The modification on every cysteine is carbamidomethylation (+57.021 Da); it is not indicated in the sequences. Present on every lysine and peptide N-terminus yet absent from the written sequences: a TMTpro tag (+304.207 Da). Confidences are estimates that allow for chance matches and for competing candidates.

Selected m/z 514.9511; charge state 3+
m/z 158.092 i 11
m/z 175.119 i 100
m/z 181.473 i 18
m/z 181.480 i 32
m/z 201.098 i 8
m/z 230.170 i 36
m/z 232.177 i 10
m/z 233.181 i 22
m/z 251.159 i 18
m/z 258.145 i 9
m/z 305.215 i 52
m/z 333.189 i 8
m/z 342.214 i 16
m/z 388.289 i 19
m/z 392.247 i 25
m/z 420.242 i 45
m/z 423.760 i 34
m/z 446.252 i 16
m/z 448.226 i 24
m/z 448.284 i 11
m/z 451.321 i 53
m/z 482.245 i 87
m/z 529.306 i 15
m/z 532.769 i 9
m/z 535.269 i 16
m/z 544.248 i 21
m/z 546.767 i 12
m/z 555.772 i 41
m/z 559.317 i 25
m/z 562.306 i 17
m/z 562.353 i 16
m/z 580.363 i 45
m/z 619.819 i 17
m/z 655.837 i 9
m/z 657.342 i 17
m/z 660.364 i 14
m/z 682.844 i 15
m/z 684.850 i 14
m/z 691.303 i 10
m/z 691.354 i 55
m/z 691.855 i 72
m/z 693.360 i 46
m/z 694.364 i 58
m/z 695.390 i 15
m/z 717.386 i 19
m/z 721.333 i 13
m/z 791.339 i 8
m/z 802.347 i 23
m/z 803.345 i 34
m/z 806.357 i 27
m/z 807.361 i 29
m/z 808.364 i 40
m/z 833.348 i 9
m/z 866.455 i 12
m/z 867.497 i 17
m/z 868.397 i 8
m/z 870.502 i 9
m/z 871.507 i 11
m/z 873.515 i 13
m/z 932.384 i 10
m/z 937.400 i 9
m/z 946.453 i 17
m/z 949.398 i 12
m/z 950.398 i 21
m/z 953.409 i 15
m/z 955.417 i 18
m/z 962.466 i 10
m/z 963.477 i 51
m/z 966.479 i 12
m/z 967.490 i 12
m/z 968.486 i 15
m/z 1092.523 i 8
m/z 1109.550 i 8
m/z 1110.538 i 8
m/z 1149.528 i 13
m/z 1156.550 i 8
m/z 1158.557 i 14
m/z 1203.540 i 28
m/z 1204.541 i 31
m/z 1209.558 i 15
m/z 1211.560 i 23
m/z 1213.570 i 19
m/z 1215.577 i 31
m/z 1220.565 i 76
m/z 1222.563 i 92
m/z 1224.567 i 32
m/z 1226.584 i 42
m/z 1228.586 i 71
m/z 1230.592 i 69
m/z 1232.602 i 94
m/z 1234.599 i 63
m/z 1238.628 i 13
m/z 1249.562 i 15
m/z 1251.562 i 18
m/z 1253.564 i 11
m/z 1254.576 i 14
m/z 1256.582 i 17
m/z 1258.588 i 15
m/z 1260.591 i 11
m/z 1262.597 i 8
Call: DRTGNDEK (99%)
PTMs: only the fixed ones
Molecular formula: C51[13C]14H109N15[15N]4O23
Error: +1.3 ppm
Backbone bonds with an ion: 5 of 7
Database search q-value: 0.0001
Source protein: Microtubule-associated protein tau (Mapt, P10637)
Stretches of unproven order: R2-T3, G4-N5
Fragment assignments: 482.245 (b6(2+)) | 451.321 (y1) | 305.215 (intact tag) | 963.477 (b6) | 420.242 (b1) | 580.363 (y2) | 559.317 (b2-NH3) | 392.247 (a1) | 717.386 (b4-NH3) | 562.306 (y7(2+)) | 946.453 (b6-NH3) | 562.353 (y2-H2O) | 695.390 (y3) | 660.364 (b3-NH3) | 546.767 (b7(2+)) | 866.455 (y5) | 1092.523 (b7)

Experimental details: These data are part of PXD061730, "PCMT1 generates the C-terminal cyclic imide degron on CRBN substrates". Species in the dataset: Homo sapiens and Mus musculus. Sample details: run type: fraction series; material: hippocampus; tmt channels: wild type and Crbn knockout mice (4 each); fraction: 7. Peptides were generated by digestion with trypsin. Fragmentation by HCD; spectra measured on Orbitrap Eclipse.